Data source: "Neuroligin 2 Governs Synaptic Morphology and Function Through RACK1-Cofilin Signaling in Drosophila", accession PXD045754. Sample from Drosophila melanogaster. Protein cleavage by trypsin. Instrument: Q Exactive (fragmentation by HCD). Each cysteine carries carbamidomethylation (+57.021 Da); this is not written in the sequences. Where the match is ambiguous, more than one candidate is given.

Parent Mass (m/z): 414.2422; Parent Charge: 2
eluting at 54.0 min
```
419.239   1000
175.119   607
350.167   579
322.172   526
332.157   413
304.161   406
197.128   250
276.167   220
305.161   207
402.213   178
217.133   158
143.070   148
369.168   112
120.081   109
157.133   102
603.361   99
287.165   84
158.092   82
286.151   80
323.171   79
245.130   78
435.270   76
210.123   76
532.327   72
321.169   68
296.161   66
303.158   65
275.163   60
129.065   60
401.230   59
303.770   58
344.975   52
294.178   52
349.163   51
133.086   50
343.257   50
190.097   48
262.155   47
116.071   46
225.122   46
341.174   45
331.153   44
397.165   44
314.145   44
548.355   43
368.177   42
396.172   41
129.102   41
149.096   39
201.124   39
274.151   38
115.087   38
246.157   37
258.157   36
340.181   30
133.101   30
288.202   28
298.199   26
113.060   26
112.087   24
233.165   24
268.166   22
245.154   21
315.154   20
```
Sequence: (-17.03)-QIALPFR (very likely, 90%)
Mods: cyclisation to pyroglutamate on the N-terminus
Molecular formula: C40H62N10O9
Theoretical neutral mass: 826.4701 Da
Share of listed intensity explained: 38%
Protein: 2-oxoglutarate dehydrogenase, mitochondrial (Ogdh1, A8JNU6)
Neutral mass: 826.470 Da
Ion assignments: 112.087 -> R-NH3 immonium; 120.081 -> F immonium; 158.092 -> y1-NH3+; 175.119 -> y1+; 197.128 -> a2+; 225.122 -> b2+; 268.166 -> a3+; 296.161 -> b3+; 305.161 -> y2-NH3+; 401.230 -> y3-H2O+; 402.213 -> y3-NH3+; 419.239 -> y3+; 532.327 -> y4+; 603.361 -> y5+